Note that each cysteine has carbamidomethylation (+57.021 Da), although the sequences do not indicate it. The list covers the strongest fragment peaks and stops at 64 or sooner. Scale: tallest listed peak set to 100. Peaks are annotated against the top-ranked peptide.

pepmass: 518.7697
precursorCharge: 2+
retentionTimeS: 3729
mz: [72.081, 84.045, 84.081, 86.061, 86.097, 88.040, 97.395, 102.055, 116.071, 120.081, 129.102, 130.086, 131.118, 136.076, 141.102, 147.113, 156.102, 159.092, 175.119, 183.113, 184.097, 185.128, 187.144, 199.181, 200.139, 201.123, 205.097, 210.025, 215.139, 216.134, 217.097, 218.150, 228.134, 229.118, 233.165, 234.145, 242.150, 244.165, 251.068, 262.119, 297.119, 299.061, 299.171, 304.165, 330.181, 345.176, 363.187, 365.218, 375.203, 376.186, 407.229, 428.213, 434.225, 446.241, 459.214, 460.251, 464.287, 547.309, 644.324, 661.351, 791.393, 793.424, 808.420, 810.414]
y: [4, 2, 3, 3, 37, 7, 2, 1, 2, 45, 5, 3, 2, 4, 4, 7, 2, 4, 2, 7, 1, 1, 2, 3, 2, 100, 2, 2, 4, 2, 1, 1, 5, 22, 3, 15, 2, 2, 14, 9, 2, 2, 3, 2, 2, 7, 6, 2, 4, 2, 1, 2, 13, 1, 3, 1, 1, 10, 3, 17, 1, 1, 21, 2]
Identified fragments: 147.113 is y1 +K, 234.145 is y2 +S, 363.187 is y3 +E, 434.225 is y4 +A, 547.309 is y5 +L, 661.351 is y6 +N, 808.420 is y7 +F, 229.118 is b2 +DL, 376.186 is b3 +F, 129.102 is y1-H2O, 130.086 is y1-NH3, 216.134 is y2-H2O, 345.176 is y3-H2O, 644.324 is y6-NH3, 791.393 is y7-NH3, 88.040 is a1, 201.123 is a2, 185.128 is internal LA, 200.139 is internal NL-CO, 228.134 is internal NL, 262.119 is internal FN, 299.171 is internal NLA, 375.203 is internal LFN, 428.213 is internal NLAE, 446.241 is internal FNLA, 84.045 is Imm-E-H2O, 84.081 is Imm-K-NH3, 86.097 is Imm-L/I, 102.055 is Imm-E, 120.081 is Imm-F
Proposed sequence: DLFNLAESK
Reliability: high
Calculated monoisotopic mass: 1035.5237 Da
Share of listed intensity explained: 79%
Bond coverage: 7 of 8
Taxon: Porites lobata

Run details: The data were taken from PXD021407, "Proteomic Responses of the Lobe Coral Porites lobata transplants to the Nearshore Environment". The origin of the sample is Porites lobata. Recorded for this sample: material: coral fragment; extract: host S9 post-mitochondrial protein fraction, tryptic digest. The proteins underwent trypsin digestion. Fragmentation was carried out by HCD, with Q Exactive as the instrument.